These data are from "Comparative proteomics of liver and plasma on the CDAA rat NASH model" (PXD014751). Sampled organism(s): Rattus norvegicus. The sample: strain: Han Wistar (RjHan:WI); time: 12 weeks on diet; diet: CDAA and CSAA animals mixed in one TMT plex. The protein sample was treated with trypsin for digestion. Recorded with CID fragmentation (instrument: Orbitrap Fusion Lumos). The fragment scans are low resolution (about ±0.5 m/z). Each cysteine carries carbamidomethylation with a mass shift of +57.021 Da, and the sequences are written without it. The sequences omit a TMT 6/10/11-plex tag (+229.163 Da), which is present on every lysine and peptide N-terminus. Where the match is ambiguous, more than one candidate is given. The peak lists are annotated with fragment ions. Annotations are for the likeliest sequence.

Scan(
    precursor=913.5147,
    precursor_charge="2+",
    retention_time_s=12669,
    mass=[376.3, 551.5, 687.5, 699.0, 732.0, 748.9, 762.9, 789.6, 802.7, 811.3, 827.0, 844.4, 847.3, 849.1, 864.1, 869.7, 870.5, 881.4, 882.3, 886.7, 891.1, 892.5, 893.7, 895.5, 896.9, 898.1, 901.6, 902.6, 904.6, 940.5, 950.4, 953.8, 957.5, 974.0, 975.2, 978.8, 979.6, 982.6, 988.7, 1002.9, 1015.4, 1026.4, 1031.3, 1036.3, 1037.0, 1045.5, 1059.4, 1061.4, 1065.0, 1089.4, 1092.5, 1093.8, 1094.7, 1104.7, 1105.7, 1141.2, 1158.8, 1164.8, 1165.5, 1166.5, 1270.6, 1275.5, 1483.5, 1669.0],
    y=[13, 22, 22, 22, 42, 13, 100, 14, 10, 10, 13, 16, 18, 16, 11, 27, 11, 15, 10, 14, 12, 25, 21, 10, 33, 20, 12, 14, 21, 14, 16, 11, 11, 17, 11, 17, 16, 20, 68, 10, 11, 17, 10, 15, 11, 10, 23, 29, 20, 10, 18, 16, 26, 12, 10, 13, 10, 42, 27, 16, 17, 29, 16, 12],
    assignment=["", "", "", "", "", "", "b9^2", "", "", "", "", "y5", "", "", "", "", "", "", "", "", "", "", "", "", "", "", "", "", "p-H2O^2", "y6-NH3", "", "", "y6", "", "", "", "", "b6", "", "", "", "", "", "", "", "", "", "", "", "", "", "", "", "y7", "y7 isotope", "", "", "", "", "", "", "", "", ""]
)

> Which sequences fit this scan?
1) LYSEFLGKQPW (99%)

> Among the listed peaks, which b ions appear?
b6 and b9.